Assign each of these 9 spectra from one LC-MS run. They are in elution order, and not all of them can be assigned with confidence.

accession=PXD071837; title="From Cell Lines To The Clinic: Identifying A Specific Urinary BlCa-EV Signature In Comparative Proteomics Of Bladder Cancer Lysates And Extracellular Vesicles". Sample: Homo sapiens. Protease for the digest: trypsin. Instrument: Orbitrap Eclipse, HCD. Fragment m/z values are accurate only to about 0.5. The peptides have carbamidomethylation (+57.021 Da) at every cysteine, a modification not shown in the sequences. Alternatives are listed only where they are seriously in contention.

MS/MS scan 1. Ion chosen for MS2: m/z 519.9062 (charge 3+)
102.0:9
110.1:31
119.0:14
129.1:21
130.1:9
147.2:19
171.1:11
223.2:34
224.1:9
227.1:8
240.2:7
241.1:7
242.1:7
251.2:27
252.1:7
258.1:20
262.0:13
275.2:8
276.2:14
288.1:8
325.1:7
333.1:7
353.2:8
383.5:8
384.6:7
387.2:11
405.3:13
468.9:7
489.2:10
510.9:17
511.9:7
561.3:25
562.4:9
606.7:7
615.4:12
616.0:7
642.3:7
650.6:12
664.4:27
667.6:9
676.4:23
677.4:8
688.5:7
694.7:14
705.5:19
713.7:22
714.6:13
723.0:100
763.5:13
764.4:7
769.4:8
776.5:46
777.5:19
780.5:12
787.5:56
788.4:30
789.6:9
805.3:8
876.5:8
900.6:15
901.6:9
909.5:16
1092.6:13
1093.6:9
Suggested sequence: LGSAHSEAEN[Deamidated]GVEEK (secure)
Mods: deamidation on N10 | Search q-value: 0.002 | Order not shown by the fragments: S3-A4, S6-E7, G11-V12
Assignments:
723.0,y14^2+
110.1,imm(H)
664.4,b7-H2O
561.3,y5
676.4,y6
129.1,y1-H2O
147.2,y1
276.2,y2
694.7,y13^2+
1092.6,y10
405.3,y3
615.4,y11^2+
171.1,b2
387.2,y3-H2O
562.4,y5 isotope
1093.6,y10 isotope
876.5,y8
677.4,y6 isotope
805.3,y7
240.2,b3-H2O

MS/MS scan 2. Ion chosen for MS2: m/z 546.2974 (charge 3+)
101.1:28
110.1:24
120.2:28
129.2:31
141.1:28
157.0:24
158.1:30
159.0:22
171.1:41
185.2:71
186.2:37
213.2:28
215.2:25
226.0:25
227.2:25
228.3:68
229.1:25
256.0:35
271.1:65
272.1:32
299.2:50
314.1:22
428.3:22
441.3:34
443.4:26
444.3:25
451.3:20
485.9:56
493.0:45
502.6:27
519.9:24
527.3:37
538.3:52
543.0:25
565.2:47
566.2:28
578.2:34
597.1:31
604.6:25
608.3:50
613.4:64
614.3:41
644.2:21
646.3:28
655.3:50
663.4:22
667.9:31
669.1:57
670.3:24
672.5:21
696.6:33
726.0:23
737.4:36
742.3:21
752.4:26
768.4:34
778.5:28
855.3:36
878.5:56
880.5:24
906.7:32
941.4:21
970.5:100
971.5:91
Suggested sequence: LGGAIAAIN[Deamidated]SIQHNTR (secure)
Mods: deamidation on N9 | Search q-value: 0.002 | Order not shown by the fragments: L1-G2, A7-I8, H13-R16
Assignments:
970.5,y8
228.3,b3
613.4,y11^2+
485.9,y8^2+
655.3,y5
299.2,b4
171.1,b2
527.3,y4
855.3,y7
768.4,y6
578.2,y10^2+
110.1,imm(H)
157.0,y1-H2O
428.3,y7^2+
672.5,b14-H2O^2+

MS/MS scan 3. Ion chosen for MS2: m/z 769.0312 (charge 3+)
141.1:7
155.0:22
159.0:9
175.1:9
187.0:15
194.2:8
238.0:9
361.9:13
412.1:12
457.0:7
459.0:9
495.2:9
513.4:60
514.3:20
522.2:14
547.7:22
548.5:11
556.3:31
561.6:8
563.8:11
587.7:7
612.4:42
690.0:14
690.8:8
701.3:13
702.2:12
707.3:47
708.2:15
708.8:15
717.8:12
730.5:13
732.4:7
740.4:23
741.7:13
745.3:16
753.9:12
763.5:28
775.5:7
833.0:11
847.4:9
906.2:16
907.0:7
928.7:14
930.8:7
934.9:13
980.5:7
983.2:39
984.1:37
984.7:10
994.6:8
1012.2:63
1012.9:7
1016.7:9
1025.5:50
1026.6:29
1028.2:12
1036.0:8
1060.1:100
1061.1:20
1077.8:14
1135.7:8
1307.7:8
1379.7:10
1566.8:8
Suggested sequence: GEPGPGGRP[Oxidation]GFPGTPGMQGPPGER (outside chance); alternatively GEPGPGGRPGFP[Oxidation]GTPGMQGPPGER (outside chance)
The peaks do not settle the modification site.
Assignments under the best match:
1060.1,y22^2+
513.4,b11^2+ or y10^2+
1025.5,y10 or b11
707.3,y22^3+
612.4,y6
983.2,y20^2+
740.4,y7
906.2,y18^2+
187.0,b2
928.7,y9
934.9,y19^2+
717.8,b16^2+
563.8,y11^2+
159.0,a2
175.1,y1
847.4,b18^2+
495.2,b6

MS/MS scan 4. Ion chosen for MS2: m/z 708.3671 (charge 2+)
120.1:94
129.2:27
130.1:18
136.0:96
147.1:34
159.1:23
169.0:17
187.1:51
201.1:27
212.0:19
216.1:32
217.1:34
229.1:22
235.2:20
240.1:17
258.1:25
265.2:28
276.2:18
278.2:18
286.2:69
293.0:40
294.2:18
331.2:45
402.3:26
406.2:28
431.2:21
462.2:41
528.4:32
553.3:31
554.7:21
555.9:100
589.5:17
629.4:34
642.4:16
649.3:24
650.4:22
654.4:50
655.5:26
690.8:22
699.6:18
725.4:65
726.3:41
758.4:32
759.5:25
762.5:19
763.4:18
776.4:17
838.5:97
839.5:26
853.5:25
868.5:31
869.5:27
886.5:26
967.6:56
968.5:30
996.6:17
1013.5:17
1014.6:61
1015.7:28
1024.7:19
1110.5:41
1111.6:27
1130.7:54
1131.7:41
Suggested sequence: SENAGAQGWLAALK (probable)
Mods: none | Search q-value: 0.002 | Order not shown by the fragments: S1-E2, N3-A4, G5-A6, G8-L10, A12-L13
Assignments:
1014.6,y10
331.2,y3
147.1,y1
217.1,b2
758.4,y7
1015.7,y10 isotope
129.2,y1-H2O
886.5,y8
402.3,y4
159.1,imm(W)
431.2,a5
699.6,precursor-H2O^2+
996.6,y10-H2O or b10-H2O

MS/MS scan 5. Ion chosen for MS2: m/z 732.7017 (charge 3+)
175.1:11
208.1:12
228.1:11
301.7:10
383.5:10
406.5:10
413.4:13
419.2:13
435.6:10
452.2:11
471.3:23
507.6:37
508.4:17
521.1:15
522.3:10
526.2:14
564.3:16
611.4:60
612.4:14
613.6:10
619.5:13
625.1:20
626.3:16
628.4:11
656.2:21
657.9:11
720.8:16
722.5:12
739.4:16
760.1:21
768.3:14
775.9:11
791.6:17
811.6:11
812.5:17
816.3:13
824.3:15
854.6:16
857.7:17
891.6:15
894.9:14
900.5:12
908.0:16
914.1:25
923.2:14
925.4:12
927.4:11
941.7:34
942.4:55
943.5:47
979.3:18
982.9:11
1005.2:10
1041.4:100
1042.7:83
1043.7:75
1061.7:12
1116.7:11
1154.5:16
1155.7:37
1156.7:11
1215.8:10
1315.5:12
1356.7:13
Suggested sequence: CNLHMN[Deamidated]GNVITSDQPILLR (uncertain); alternatively CN[Deamidated]LHMNGNVITSDQPILLR (outside chance); alternatively CNLHMNGN[Deamidated]VITSDQPILLR (outside chance)
The peaks do not settle the modification site.
Assignments under the best match:
1041.4,b9
611.4,y5
942.4,b8
1155.7,y10
941.7,y8
471.3,y8^2+
656.2,b5
1154.5,b10
739.4,y6
854.6,y7
521.1,b9^2+
612.4,y5 isotope
722.5,y6-NH3
1156.7,y10 isotope
175.1,y1

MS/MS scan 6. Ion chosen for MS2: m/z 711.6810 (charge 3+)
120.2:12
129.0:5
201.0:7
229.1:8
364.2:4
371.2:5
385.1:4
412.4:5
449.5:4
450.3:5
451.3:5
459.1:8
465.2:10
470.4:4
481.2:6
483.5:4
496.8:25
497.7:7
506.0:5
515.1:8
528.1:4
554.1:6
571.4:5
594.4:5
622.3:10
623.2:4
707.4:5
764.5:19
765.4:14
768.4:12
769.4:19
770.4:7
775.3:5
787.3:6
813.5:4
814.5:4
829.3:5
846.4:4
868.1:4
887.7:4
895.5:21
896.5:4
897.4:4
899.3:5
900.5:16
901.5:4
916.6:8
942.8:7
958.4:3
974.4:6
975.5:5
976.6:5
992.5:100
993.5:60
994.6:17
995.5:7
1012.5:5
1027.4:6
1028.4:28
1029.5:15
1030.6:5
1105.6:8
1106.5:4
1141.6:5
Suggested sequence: LN[Deamidated]HNAAFMQIPMGLEGNFK (probable); alternatively LNHN[Deamidated]AAFMQIPMGLEGNFK (outside chance)
The peaks do not settle the modification site.
Mods: deamidation on N2 | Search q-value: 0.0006 | Order not shown by the fragments: L1-N2, H3-A6, G16-K19
Assignments under the best match:
992.5,y9
993.5,y9 isotope
1028.4,b9
496.8,y9^2+
895.5,y8
769.4,b7
764.5,y7
900.5,b8
1029.5,b9 isotope
120.2,imm(F)
622.3,b6
465.2,y4
1105.6,y10
229.1,b2
594.4,y5
571.4,b10^2+
1141.6,b10
707.4,y6
896.5,y8 isotope
901.5,b8 isotope
1106.5,y10 isotope
623.2,b6 isotope

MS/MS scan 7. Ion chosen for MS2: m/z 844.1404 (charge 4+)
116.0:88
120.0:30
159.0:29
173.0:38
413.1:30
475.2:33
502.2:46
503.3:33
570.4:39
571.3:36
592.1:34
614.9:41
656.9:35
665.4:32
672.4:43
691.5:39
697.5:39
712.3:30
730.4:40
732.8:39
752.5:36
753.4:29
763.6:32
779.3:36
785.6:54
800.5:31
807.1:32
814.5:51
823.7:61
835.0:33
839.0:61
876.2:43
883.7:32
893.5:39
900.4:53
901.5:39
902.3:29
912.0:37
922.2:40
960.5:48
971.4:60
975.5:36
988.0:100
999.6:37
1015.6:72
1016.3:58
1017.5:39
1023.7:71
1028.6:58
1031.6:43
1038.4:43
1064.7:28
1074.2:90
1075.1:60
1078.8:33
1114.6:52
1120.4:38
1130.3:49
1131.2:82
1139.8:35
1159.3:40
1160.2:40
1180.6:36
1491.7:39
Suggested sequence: PANMEELTEVITAAEFHPNSCNTFVYSSSK (probable)
Mods: only the fixed ones | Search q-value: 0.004 | Order not shown by the fragments: P1-N3, M4-E6, T8-E9, A14-E15, F16-K30
Assignments:
988.0,y17^2+
1074.2,y19^2+
1015.6,b9
1023.7,y18^2+
785.6,b7
1114.6,b10
672.4,b6
1031.6,y27^3+
800.5,b15^2+
120.0,imm(F)

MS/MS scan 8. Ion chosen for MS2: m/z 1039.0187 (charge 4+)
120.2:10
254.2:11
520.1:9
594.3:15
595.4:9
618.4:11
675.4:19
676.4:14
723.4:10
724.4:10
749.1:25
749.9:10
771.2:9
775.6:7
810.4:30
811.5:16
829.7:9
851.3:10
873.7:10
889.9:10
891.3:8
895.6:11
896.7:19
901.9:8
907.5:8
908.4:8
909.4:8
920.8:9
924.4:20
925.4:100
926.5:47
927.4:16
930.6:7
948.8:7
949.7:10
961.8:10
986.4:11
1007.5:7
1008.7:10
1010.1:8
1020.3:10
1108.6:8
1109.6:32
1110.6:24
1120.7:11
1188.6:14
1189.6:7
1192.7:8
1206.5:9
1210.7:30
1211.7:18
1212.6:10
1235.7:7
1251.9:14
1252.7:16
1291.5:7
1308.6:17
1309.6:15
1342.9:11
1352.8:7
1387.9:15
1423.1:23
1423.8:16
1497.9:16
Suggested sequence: AALPSHVVTMLDNFPTNLHPMSQLSAAVTALN[Deamidated]SESNFAR (favoured); alternatively AALPSHVVTMLDNFPTN[Deamidated]LHPMSQLSAAVTALNSESNFAR (outside chance); alternatively AALPSHVVTMLDNFPTNLHPMSQLSAAVTALNSESN[Deamidated]FAR (outside chance)
The peaks do not settle the modification site.
Assignments under the best match:
925.4,y8
926.5,y8 isotope
1109.6,y10
810.4,y7
1210.7,y11
749.1,b14^2+
1110.6,y10 isotope
1423.1,b27^2+
675.4,b13^2+
1211.7,y11 isotope
1308.6,b24^2+
811.5,y7 isotope
1309.6,y12
594.3,y5
1251.9,b23^2+
254.2,y4^2+
1120.7,b11
1342.9,b25-H2O^2+
618.4,b12^2+
961.8,b18^2+
120.2,imm(F)
723.4,y6
907.5,y8-H2O
1192.7,y11-H2O
775.6,b8
1291.5,y12-H2O
1007.5,b10
1235.7,b12
948.8,b27^3+

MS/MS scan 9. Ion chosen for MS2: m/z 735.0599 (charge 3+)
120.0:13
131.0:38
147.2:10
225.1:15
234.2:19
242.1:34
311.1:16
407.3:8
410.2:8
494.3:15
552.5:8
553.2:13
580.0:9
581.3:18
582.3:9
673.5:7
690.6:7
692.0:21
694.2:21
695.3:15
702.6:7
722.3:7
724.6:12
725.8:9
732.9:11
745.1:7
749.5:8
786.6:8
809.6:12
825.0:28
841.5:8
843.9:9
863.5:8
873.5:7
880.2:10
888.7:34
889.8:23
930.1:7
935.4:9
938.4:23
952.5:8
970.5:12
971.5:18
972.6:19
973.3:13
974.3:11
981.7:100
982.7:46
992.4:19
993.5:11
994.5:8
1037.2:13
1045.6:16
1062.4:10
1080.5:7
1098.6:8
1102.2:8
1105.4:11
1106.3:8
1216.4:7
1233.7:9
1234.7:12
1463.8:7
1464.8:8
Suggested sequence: unknown